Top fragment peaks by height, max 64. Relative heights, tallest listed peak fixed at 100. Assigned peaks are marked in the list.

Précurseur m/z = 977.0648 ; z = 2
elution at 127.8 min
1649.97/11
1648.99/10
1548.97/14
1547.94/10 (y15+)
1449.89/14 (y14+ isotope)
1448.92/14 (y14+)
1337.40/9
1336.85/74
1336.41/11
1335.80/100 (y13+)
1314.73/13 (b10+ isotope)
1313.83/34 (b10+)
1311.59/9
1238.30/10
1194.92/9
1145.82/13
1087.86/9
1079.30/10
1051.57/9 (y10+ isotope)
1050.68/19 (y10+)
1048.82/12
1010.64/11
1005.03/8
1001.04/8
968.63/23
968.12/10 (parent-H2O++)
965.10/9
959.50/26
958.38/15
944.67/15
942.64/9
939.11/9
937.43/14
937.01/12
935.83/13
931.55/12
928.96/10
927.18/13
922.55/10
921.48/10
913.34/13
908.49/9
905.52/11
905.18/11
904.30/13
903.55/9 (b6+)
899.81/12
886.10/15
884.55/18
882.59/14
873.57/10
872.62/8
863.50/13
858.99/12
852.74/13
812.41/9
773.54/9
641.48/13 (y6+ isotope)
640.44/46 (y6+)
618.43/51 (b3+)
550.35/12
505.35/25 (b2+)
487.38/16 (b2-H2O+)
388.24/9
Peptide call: (itraq8)-TVIPGMPTVIPPGLTR 99%
Molecular formula: C82[13C]7H153N22[15N]O23S; Calculated mass: 1952.1436 Da; Error: -14.6 ppm; Intensity explained: 38%; From protein: Splicing factor 1 (Sf1, F1LM37); Location: 33-48; Species: Rattus norvegicus; Precursor neutral mass: 1952.115 Da

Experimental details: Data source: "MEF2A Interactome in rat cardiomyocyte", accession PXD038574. Sample origin: Rattus norvegicus. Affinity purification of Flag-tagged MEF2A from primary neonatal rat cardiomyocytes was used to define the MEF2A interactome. Sample details: strain: Sprague Dawley; material: primary neonatal cardiomyocytes; treatment: anti-Flag immunoprecipitation; medium: DMEM/F12 with 10% fetal bovine serum; mixed conditions: 3 Flag-MEF2A transfected and 3 non-transfected control IPs. Protein digestion was performed with trypsin. The peptide ions were fragmented by CID; the mass spectrometer was Orbitrap Fusion. Fragment m/z values are accurate only to about 0.5.